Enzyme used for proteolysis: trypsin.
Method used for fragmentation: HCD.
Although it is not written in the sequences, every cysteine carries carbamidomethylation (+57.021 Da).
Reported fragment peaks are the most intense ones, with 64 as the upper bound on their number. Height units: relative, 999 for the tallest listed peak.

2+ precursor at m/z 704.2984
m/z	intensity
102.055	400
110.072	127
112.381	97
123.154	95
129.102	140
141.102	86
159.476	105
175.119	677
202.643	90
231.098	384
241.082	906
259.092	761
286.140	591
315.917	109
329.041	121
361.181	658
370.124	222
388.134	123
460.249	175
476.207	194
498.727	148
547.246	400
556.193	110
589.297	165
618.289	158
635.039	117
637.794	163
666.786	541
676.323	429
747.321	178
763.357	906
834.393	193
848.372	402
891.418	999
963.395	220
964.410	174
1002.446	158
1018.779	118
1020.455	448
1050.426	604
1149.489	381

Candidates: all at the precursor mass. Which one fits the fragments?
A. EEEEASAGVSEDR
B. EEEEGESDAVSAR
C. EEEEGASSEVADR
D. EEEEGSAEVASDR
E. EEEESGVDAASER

C, sequence EEEEGASSEVADR. b and y ions matched to peaks: 6 for A, 7 for B, 12 for C, 8 for D and 6 for E.

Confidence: 99%
Peaks accounted for: 102.055 a1, 175.119 y1, 231.098 a2, 241.082 b2-H2O, 259.092 b2, 286.140 VAD internal, 361.181 y3, 370.124 b3-H2O, 388.134 b3, 460.249 y4, 556.193 b5-H2O, 589.297 y5, 676.323 y6, 763.357 y7, 834.393 y8, 891.418 y9, 1002.446 y10-H2O, 1020.455 y10, 1149.489 y11